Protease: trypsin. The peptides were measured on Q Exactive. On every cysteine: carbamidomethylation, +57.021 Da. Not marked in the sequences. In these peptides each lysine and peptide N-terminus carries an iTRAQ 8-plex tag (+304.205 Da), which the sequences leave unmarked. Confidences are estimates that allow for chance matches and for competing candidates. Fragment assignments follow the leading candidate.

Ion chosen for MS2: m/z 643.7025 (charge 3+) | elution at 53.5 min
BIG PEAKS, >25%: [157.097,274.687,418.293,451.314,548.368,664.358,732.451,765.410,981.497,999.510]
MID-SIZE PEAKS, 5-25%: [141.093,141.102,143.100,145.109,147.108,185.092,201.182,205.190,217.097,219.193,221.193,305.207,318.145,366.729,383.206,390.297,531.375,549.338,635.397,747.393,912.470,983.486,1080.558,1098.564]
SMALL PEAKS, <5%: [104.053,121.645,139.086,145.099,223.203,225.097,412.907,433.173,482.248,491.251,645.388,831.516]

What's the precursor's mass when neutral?
By the relation M = (m/z − 1.00728) × 3, M is 1928.086 Da.

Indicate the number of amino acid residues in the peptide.
The peptide is 12 residues long.

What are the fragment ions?
y(1) 451.314 | y(2) 548.368 | y(2)^2 274.687 | y(3) 635.397 | y(4) 732.451 | y(4)^2 366.729 | y(5) 831.516 | b(1) 418.293 | b(2) 549.338 | b(3) 664.358 | b(4) 765.410 | b(5) 912.470 | b(6) 999.510 | b(7) 1098.564 | b(4)-H2O 747.393 | b(6)-H2O 981.497 | b(7)-H2O 1080.558 | a(1) 390.297 | internal-PS-CO 157.097 | internal-PS 185.092 | imm M 104.053 | cleaved tag 305.207

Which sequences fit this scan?
- IMN(deam)TFSVVPSPK (prob. 0.99)

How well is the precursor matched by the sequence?
Theoretical m/z 643.7040; mass error -2.4 ppm.

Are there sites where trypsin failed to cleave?
None.

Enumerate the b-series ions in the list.
b1, b2, b3, b4, b5, b6 and b7.